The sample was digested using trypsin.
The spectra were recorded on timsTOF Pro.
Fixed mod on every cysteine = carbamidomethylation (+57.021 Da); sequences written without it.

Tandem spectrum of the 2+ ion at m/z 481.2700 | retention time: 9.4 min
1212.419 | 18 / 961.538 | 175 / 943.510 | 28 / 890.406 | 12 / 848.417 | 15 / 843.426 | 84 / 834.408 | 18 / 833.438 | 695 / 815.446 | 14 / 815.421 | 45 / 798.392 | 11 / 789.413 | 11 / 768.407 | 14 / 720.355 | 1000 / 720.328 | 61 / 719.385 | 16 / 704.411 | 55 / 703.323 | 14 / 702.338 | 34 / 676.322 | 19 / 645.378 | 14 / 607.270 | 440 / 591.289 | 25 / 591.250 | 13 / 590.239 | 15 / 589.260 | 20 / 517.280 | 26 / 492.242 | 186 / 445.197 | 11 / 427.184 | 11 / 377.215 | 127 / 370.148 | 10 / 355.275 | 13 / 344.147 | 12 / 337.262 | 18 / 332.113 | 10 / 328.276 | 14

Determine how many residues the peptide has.
Residues: 8.

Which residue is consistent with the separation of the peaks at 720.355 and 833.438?
A difference of 113.083 is observed; it matches leucine or isoleucine (L/I), residue mass 113.084.

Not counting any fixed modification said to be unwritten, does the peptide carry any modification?
No, nothing to report.

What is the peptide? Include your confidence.
KLIDDTTR [99%]

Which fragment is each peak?
377.215: y3, 492.242: y4, 607.270: y5, 720.355: y6, 833.438: y7, 355.275: b3, 589.260: y5-H2O, 590.239: y5-NH3, 702.338: y6-H2O, 703.323: y6-NH3, 815.421: y7-H2O, 337.262: b3-H2O, 961.538: prec, 332.113: internal DDT, 344.147: internal IDD, 445.197: internal IDDT

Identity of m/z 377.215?
That peak, m/z 377.215, is y3: the last 3 residues (TTR), charge 1+.